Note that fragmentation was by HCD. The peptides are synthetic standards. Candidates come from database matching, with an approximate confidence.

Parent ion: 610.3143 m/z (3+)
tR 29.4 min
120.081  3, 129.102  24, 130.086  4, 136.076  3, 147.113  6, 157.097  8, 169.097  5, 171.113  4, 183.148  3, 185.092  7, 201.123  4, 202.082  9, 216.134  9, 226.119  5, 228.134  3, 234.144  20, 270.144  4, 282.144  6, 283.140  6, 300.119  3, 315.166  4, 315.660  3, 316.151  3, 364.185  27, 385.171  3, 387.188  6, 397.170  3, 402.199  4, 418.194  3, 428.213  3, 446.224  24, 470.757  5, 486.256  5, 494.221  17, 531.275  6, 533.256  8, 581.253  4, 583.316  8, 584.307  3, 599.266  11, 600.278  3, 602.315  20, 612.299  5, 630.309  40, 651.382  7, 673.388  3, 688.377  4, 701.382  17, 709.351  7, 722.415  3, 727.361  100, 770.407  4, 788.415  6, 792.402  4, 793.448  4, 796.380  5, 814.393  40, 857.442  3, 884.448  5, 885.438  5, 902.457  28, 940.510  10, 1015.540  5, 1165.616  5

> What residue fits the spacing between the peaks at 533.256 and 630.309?
Here the gap is 97.053, a match for proline (P) with its residue mass of 97.053.

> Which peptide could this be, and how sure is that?
SKSDLAVSNISPPSPDSK
Probability: 99%

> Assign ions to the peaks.
129.102 y1-H2O, 130.086 y1-NH3, 147.113 y1, 157.097 internal SP-CO, 171.113 internal AV, 185.092 internal SP, 201.123 internal IS, 202.082 internal SN, 216.134 b2, 228.134 internal NI, 234.144 y2, 282.144 internal SPP, 300.119 internal SPD, 315.166 internal SNI, 315.660 y6++, 316.151 internal SDL, 364.185 y7++, 387.188 internal SDLA, 397.170 internal PSPD, 402.199 internal SNIS, 418.194 b4, 428.213 y4-H2O, 446.224 y4, 494.221 internal PPSPD, 531.275 b5, 533.256 y5, 581.253 internal PPSPDS, 584.307 b6-H2O, 602.315 b6, 612.299 y6-H2O, 630.309 y6, 673.388 a7, 701.382 b7, 709.351 y7-H2O, 727.361 y7, 770.407 b8-H2O, 788.415 b8, 796.380 y8-H2O, 814.393 y8, 884.448 b9-H2O, 885.438 b9-NH3, 902.457 b9, 1015.540 b10

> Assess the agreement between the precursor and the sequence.
The error is -0.2 ppm, given a calculated m/z of 610.3144.